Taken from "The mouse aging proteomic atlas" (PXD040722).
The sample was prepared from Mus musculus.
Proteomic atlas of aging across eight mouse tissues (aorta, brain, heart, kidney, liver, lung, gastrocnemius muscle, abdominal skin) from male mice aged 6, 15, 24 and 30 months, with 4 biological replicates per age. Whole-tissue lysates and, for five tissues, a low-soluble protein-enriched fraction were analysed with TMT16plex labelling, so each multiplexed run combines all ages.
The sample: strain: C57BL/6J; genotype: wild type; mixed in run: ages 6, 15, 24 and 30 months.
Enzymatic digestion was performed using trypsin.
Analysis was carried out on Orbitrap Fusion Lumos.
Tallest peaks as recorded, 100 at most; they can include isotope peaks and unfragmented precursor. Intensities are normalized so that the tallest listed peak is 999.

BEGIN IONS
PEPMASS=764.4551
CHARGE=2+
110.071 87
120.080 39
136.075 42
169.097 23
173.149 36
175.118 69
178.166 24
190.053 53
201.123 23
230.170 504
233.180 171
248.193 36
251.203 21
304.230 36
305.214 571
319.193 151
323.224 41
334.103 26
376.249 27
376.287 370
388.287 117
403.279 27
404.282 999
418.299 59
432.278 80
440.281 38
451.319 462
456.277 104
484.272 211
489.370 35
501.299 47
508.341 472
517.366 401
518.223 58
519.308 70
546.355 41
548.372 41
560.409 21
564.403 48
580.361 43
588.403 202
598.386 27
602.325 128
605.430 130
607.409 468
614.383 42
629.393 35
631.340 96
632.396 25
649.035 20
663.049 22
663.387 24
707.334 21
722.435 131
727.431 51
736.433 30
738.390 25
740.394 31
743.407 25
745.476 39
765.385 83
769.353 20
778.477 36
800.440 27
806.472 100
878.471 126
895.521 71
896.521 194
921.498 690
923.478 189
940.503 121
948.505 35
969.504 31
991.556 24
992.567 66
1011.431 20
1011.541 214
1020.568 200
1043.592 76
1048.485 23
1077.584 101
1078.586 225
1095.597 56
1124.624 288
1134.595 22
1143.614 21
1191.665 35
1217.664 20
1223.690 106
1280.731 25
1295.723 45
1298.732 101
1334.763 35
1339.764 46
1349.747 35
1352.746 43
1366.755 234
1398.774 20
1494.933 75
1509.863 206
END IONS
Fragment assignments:
305.214 → tag ion
334.103 → int W[Dioxidation]D
376.287 → a1
404.282 → b1
451.319 → y1
489.370 → a2
508.341 → y2
517.366 → b2
518.223 → int LAW[Dioxidation]D
560.409 → a3
588.403 → b3
607.409 → y3
722.435 → y4
778.477 → a4
806.472 → b4
921.498 → b5
923.478 → y5-NH3
940.503 → y5
992.567 → a6
1011.541 → y6
1020.568 → b6
1077.584 → b7
1124.624 → y7
What it could be:
- [TMTpro]-VLAW[Dioxidation]DVGK[TMTpro] [0.90]
Modified residues: a TMTpro tag on the N-terminus, dioxidation on W4 and a TMTpro tag on K8
Formula: C58[13C]14H116N12[15N]4O19
Share of listed intensity explained: 55%
Bond coverage: 7 of 7
Protein's organism: Mus musculus
Neutral mass: 1526.896 Da
Residues the ladder does not order: none